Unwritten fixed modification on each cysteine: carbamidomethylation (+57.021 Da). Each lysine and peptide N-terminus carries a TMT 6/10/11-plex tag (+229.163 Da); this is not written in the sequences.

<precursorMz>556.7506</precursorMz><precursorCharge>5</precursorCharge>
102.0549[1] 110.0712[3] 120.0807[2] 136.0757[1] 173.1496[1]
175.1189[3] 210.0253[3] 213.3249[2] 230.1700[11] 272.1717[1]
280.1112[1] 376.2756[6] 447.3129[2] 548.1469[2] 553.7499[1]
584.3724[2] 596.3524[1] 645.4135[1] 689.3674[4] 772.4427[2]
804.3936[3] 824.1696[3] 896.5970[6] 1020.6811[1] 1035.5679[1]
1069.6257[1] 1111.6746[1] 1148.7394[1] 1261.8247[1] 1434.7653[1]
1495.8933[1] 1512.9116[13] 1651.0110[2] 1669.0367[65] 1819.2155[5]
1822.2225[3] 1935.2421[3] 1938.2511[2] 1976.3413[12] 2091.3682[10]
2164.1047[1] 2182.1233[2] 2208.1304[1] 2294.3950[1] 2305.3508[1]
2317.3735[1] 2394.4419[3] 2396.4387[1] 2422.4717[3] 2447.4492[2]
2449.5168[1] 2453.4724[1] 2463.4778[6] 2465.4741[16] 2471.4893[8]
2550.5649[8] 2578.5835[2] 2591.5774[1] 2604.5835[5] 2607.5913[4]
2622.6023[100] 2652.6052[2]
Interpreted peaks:
1976.3413,y9
230.1700,whole tag
2091.3682,y10
376.2756,y1
689.3674,b5
804.3936,b6
1148.7394,y6
2449.5168,y14
1020.6811,y5
1261.8247,y7
Peptide call: TATADDKKLQSSLKK (prob. 90%)
Modified residues: only the fixed ones; Error: -1.0 ppm; Bond coverage: 7 of 14; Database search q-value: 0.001; Organism: Homo sapiens; Neutral mass: 2778.717 Da; Residues whose order the peaks leave open: A2-D5, S11-K14

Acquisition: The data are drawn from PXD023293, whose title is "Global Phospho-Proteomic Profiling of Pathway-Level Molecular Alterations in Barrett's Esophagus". Source species: Homo sapiens. Recorded for this sample: material: esophageal biopsy; multiplexed: Barrett's esophagus, paired adjacent normal and non-Barrett's control biopsies. Digestion: trypsin. Analysis was carried out on Q Exactive HF-X. Charge deconvolution was applied to those fragments whose charge was readable.